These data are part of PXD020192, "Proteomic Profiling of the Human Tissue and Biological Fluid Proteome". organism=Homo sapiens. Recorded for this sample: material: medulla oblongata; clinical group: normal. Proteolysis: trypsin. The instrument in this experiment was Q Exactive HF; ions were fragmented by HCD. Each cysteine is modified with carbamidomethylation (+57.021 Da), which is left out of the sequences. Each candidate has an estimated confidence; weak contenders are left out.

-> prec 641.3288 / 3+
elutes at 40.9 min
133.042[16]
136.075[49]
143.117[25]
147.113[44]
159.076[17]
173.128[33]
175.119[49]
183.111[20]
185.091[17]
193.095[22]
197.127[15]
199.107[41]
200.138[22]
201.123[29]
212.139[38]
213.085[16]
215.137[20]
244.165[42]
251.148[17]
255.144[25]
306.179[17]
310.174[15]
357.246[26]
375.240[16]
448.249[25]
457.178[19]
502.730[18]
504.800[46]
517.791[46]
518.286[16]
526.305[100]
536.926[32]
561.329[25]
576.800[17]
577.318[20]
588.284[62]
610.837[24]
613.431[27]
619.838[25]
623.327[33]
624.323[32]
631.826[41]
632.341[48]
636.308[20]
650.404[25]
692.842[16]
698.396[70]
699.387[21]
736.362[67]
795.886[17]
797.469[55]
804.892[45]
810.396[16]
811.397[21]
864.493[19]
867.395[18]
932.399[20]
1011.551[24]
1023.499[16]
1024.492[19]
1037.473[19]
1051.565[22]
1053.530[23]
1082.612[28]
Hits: {"LSLHSLCSCDVHRPLK": "99%"}
Modified residues: only the fixed ones | Elemental formula: C81H136N26O24S2 | Share of listed intensity explained: 23% | Bonds covered: 10 of 15 | Protein's organism: Homo sapiens | Measured neutral mass: 1920.965 Da | Stretches of unproven order: L1-S2, C7-C9, H12-R13, P14-L15
Marked peaks: y12²⁺ at 736.362, y13²⁺ at 804.892, y1 at 147.113, a2 at 173.128, y13³⁺ at 536.926, b2 at 201.123, y3 at 357.246, y5 at 650.404, y10²⁺ at 636.308, b2-H2O at 183.111, y7 at 864.493, y13-H2O²⁺ at 795.886, y11²⁺ at 692.842, imm(C(cam)) at 133.042, y6²⁺ at 375.240